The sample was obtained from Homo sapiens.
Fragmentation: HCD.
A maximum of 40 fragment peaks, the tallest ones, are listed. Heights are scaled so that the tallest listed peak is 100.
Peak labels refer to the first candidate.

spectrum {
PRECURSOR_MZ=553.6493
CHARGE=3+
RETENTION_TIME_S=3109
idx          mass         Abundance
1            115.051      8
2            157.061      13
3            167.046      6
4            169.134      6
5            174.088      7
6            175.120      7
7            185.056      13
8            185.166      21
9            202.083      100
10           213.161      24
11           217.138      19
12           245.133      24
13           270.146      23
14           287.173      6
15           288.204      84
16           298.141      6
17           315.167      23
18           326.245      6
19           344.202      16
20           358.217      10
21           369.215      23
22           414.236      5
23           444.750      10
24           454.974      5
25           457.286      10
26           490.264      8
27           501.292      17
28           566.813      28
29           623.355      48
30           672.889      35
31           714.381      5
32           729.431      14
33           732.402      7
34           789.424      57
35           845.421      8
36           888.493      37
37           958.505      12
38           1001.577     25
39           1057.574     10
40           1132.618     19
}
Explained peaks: 175.120 y1 +R | 288.204 y2 +L | 490.264 y4 +SD | 732.402 y6 +NK | 789.424 y7 +G | 888.493 y8 +V | 444.750 y8^2+ | 1001.577 y9 +L | 501.292 y9^2+ | 1132.618 y10 +M | 566.813 y10^2+ | 623.355 y11^2+ +I | 672.889 y12^2+ +V | 729.431 y13^2+ +I | 202.083 b2 +SN | 315.167 b3 +I | 414.236 b4 +V | 185.056 b2-NH3 | 298.141 b3-NH3 | 174.088 a2 | 287.173 a3 | 185.166 internal-IV-CO | 213.161 internal-IV | 217.138 internal-IM-CO | 245.133 internal-IM | 326.245 internal-IVI | 344.202 internal-VIM | 358.217 internal-IML | 457.286 internal-IVIM
Best hit: SNIVIMLVGNKSDLR
Estimated confidence: near certain
Other possibilities: none in contention
Elemental formula: C71H127N21O22S
Error: +4.5 ppm
Matched intensity: 85%